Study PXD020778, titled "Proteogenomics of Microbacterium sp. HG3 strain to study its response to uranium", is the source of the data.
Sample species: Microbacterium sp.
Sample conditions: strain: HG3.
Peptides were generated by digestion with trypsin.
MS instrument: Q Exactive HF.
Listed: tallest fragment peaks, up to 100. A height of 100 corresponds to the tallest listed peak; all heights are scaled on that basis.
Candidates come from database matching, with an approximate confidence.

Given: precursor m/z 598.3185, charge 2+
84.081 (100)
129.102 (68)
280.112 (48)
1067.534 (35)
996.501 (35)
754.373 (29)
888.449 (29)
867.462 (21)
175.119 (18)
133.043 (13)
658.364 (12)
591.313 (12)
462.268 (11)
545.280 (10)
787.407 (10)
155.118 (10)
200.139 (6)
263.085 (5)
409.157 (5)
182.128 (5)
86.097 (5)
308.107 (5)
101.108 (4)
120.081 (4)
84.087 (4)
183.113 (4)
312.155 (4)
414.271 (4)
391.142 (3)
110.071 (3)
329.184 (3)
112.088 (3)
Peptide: KAELYELSSR (confidence 0.99)
Formula: C52H86N14O18; Error: -1.7 ppm; Matched intensity: 56%; Backbone bonds with an ion: 7 of 9; Neutral mass: 1194.622 Da; Order not fixed by the main ion series: L7-S9
Fragment assignments: 84.081 imm. K-NH3 | 86.097 imm. L/I | 101.108 a1 | 112.088 imm. R-NH3 | 175.119 y1 | 182.128 b2-H2O | 183.113 b2-NH3 | 200.139 b2 | 312.155 b3-NH3 | 329.184 b3 | 462.268 y4 | 591.313 y5 | 754.373 y6 | 867.462 y7 | 996.501 y8 | 1067.534 y9